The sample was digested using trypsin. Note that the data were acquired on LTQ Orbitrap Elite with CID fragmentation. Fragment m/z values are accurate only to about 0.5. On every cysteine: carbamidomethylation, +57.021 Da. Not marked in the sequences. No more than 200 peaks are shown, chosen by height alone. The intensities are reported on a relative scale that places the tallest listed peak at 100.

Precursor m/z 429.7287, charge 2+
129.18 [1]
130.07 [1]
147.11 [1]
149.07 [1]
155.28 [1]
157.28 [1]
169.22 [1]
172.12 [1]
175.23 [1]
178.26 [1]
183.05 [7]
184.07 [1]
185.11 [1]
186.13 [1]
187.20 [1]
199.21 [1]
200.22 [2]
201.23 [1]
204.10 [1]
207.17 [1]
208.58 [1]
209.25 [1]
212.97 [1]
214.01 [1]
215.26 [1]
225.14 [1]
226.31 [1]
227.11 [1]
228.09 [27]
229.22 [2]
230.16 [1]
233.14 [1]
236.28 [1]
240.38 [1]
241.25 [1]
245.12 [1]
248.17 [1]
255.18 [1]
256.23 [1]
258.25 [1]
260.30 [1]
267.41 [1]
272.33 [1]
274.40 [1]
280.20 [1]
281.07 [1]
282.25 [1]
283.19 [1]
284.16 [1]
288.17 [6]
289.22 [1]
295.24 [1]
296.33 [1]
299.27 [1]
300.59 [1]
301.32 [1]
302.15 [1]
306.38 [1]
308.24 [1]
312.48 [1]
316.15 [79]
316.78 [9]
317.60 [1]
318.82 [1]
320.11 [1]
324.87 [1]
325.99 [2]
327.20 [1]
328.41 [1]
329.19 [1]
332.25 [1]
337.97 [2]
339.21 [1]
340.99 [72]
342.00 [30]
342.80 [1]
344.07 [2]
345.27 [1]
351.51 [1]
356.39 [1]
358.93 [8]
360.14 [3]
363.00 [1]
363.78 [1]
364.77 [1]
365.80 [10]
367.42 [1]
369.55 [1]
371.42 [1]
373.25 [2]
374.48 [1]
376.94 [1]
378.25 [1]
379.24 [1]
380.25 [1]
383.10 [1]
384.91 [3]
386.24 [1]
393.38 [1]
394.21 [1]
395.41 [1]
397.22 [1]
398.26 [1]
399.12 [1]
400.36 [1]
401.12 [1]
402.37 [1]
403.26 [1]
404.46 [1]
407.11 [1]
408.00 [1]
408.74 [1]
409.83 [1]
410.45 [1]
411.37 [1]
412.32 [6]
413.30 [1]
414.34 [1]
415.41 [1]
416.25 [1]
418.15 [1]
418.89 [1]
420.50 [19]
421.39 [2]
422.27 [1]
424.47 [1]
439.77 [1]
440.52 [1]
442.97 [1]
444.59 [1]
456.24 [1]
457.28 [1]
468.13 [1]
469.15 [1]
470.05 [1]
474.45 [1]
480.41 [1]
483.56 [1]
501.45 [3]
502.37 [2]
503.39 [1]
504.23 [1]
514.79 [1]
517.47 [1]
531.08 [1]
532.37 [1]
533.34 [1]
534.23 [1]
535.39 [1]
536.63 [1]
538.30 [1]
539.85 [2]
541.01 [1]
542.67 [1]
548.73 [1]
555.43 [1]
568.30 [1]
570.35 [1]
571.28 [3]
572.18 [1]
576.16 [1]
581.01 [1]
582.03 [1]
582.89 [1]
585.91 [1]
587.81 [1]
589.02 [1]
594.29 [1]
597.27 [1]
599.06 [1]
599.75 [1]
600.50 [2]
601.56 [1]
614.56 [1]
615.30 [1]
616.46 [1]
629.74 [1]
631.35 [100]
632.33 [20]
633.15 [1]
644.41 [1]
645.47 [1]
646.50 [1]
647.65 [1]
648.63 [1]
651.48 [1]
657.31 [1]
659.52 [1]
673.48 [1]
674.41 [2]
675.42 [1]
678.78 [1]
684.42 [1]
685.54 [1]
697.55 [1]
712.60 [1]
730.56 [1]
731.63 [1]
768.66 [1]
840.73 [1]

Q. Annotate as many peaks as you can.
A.
ion	m/z
y2 +IR	288.17
y5 +PMD	631.35
y5^2	316.15
y6^2 +V	365.80
b3 +AGV	228.09
b6 +PMD	571.28
precursor-18^2	420.50
b6 13C	572.18
y5 13C	632.33

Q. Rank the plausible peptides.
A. AGVPMDIR
Confidence: confident, 98%
Lower-ranked matches: nothing close

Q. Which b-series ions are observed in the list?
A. b3 and b6.